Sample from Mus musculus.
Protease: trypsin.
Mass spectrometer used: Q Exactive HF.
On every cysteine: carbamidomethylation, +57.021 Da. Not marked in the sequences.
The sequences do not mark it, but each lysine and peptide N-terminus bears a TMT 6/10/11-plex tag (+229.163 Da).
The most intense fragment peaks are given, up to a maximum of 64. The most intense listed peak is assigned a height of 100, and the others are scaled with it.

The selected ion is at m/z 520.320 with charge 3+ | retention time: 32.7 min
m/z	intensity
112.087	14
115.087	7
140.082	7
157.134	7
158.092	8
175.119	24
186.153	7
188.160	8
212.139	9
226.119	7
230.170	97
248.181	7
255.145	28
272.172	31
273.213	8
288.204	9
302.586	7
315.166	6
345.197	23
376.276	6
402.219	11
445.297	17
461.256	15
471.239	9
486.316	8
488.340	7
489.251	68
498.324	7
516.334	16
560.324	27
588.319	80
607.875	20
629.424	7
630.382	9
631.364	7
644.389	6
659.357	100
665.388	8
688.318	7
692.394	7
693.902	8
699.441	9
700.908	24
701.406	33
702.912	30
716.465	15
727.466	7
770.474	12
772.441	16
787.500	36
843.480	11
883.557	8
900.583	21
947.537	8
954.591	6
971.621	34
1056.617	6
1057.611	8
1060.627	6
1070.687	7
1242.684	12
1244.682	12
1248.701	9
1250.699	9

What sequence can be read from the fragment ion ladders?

The neutral mass is 1557.938 Da for the 3+ precursor at m/z 520.320.

Reading the y ions from the C-terminus, with water plus a proton (19.018) as the start:
y1 175.119: +156.101 = R
y2 272.172: +97.053 = P
y4 716.465: +444.293 = tentatively K(+229.16) + S, order unknown
y5 787.500: +71.035 = A
y6 900.583: +113.083 = L/I
y7 971.621: +71.038 = A
y8 1070.687: +99.066 = V
Difference between MH+ and the last y ion: 488.26 = tentatively C(+57.02) + V, or M + Q, after taking off the terminal +229.16, order unknown

With a proton (1.007) as the starting point, the b ladder from the N-terminus reads:
b1 345.197: +344.190 = D with the terminal +229.16
b2 402.219: +57.022 = G
b3 489.251: +87.032 = S
b4 588.319: +99.068 = V
b5 659.357: +71.038 = A
b6 772.441: +113.084 = L/I
b7 843.480: +71.039 = A

From these steps alone: DGSVALA[444.293]PR. I and L are not distinguished.

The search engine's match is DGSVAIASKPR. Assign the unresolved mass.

SK[TMT6plex] accounts for the 444.293 gap (calc. 444.290).
Its calculated mass is 1557.924 Da, and the precursor gives 1557.938.

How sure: firm
Assigned peaks:
y1: 175.119
y2: 272.172
y4: 716.465
y5: 787.500
y6: 900.583
y7: 971.621
y7++: 486.316
y8: 1070.687
y10++: 607.875
b1: 345.197
b2: 402.219
b3: 489.251
b4: 588.319
b5: 659.357
b6: 772.441
b7: 843.480
b9++: 644.389
y1-NH3: 158.092
y2-NH3: 255.145
y4-NH3: 699.441
y5-NH3: 770.474
y6-NH3: 883.557
y7-NH3: 954.591
b3-H2O: 471.239
a3: 461.256
a4: 560.324
a5: 631.364
internal-GSVA: 315.166
internal-SK: 445.297
internal-ASK-H2O: 498.324
internal-ASK: 516.334
internal-IASK: 629.424
immonium R-NH3: 112.087
cleaved tag: 230.170